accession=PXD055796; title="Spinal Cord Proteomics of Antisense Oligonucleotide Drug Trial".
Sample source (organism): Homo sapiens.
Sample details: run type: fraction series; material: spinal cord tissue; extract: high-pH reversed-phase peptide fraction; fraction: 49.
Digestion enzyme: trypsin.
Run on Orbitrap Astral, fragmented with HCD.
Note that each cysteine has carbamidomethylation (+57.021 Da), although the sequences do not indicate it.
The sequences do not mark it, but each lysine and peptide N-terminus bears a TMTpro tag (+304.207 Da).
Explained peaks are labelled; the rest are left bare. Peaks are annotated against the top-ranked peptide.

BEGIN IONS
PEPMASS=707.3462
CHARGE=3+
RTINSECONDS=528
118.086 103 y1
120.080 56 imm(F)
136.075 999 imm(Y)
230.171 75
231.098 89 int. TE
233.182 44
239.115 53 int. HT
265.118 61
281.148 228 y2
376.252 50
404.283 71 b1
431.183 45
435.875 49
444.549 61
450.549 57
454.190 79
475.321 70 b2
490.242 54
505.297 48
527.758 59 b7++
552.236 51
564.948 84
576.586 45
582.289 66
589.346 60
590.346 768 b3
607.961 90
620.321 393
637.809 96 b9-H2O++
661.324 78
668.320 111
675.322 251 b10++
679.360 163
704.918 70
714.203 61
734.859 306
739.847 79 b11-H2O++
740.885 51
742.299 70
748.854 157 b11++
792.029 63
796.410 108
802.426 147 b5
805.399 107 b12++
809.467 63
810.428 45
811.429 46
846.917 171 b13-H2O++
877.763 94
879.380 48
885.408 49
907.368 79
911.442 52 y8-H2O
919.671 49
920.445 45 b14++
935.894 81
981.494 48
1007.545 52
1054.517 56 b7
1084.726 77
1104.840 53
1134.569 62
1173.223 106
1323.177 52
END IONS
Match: VADPDHDHTGFLTEYV, 99%
Modifications: only the fixed ones; Chemical formula: C89[13C]7H139N21[15N]2O31; Calculated monoisotopic mass: 2119.0183 Da; Intensity explained: 51%; Bonds covered: 10 of 15; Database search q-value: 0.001; From protein: Mitogen-activated protein kinase 1 (MAPK1, P28482); Position in protein: 173-188; Species: Homo sapiens; Neutral mass: 2119.017 Da; Peptide ends: one end was not made by the enzyme; Stretches of unproven order: P4-D5, H6-D7, H8-G10, T13-E14